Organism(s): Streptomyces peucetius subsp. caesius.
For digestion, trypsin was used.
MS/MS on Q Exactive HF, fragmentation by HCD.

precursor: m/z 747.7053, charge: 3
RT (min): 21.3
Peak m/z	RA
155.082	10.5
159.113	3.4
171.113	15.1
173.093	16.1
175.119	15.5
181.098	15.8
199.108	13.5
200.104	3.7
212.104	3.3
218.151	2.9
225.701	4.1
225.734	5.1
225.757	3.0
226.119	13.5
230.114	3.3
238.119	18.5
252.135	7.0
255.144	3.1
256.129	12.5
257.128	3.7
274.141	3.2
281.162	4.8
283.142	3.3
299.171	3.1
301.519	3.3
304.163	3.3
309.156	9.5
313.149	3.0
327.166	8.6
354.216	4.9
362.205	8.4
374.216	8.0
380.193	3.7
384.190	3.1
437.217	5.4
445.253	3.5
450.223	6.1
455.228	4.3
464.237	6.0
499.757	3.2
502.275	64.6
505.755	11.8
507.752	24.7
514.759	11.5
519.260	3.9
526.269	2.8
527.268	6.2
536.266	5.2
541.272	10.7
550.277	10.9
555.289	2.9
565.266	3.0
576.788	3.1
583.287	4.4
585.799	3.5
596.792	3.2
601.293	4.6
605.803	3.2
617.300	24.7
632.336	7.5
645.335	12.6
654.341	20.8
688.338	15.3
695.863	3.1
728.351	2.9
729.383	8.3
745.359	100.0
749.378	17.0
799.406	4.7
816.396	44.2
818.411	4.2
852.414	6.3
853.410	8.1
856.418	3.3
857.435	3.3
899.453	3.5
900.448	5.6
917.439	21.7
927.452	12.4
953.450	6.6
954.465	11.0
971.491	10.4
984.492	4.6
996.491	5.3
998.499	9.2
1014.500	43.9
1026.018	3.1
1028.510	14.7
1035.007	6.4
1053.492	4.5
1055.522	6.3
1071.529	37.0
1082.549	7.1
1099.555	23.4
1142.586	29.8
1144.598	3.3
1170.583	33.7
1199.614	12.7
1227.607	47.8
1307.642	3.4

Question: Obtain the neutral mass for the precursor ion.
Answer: 2240.094 Da, found by subtracting 1.00728 from the m/z and multiplying the difference by 3.

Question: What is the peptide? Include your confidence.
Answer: TATGSARPSAAGAAGPTAGADGAGAAR - firm

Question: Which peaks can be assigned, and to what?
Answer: 155.082 = b2-H2O | 171.113 = internal PT-CO | 173.093 = b2 | 175.119 = y1 | 181.098 = internal PT-H2O | 199.108 = internal PT | 200.104 = internal AAG | 212.104 = internal ATG-H2O | 226.119 = internal AGP | 230.114 = internal ATG | 256.129 = b3-H2O | 274.141 = b3 | 309.156 = y7++ | 313.149 = b4-H2O | 327.166 = internal PSAA | 374.216 = y4 | 384.190 = internal PSAAG | 445.253 = y5 | 450.223 = y11-H2O++ | 455.228 = internal PSAAGA | 502.275 = y6 | 505.755 = b12-H2O++ | 507.752 = y12++ | 514.759 = b12++ | 536.266 = y13++ | 541.272 = b13-H2O++ | 550.277 = b13++ | 576.788 = b14-H2O++ | 585.799 = b14++ | 605.803 = b15-NH3++ | 617.300 = y7 | 645.335 = b7 | 688.338 = y8 | 745.359 = y9 | 816.396 = y10 | 900.448 = b10 | 917.439 = y11 | 954.465 = b11-NH3 | 971.491 = b11 | 984.492 = y24++ | 996.491 = y12-H2O | 1014.500 = y12 | 1026.018 = y25-H2O++ | 1028.510 = b12 | 1035.007 = y25++ | 1053.492 = y13-H2O | 1071.529 = y13 | 1099.555 = b13 | 1142.586 = a14 | 1170.583 = b14 | 1199.614 = a15 | 1227.607 = b15 | 1307.642 = b16-NH3

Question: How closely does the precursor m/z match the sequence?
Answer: Computed m/z 747.7037, giving +2.1 ppm error.

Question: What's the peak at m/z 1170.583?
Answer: The peak at m/z 1170.583 comes from b14, that is, the first 14 residues (TATGSARPSAAGAA), charge 1+.

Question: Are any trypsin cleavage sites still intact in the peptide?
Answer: There are none.

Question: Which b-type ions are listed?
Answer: b2, b3, b7, b10, b11, b12, b13, b14 and b15.